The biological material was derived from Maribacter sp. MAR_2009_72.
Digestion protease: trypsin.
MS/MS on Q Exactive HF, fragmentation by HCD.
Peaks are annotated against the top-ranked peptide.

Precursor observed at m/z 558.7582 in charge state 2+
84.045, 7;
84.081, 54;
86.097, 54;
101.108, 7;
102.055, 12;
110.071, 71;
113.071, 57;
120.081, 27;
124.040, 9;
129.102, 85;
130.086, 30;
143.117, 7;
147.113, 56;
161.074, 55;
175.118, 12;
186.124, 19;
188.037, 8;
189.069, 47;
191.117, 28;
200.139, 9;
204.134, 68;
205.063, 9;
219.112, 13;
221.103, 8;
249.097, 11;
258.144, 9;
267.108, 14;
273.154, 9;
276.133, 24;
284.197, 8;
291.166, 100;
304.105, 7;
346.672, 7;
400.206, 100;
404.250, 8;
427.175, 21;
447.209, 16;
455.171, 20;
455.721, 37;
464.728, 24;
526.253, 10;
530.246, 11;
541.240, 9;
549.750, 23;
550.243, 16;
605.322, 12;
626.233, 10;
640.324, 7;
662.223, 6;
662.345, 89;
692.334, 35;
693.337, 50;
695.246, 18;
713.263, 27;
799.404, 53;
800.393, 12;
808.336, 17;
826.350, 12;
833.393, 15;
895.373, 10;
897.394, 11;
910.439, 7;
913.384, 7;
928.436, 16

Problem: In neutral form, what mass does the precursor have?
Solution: Taking the proton mass 1.00728 off the m/z and then multiplying by 2 gives 1115.502 Da.

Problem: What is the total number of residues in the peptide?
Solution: 11 residues long.

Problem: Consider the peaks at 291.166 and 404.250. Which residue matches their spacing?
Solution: A difference of 113.084 is observed; it matches leucine or isoleucine (L/I), residue mass 113.084.

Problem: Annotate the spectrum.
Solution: {"y1 +K": 147.11, "y2 +G": 204.13, "y3 +S": 291.17, "y4 +I": 404.25, "y6 +NS": 605.32, "y7 +G": 662.35, "y8 +H": 799.40, "y8(2+)": 400.21, "y9(2+) +E": 464.73, "y10(2+) +M": 530.25, "b2 +GM": 189.07, "b4 +EH": 455.17, "b6 +GN": 626.23, "b7 +S": 713.26, "b8 +I": 826.35, "b9 +S": 913.38, "y1-H2O": 129.10, "y1-NH3": 130.09, "y2-H2O": 186.12, "y3-H2O": 273.15, "y9-H2O": 910.44, "y9-H2O(2+)": 455.72, "b8-H2O": 808.34, "b9-H2O": 895.37, "a2": 161.07, "a4": 427.18, "p-H2O(2+)": 549.75, "p-NH3(2+)": 550.24, "EH-H2O internal": 249.10, "ISG internal": 258.14, "EH internal": 267.11, "Imm-E-H2O": 84.05, "Imm-K-NH3": 84.08, "Imm-L/I": 86.10, "Imm-K": 101.11, "Imm-E": 102.06, "Imm-H": 110.07}

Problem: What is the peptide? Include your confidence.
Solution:
1) GMEHGNSISGK: 99%

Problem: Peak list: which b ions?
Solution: b2, b4, b6, b7, b8 and b9.

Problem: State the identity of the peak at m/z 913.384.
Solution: Assignment for m/z 913.384: b9, i.e. the first 9 residues (GMEHGNSIS), charge 1+.

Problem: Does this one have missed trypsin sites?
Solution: No, none.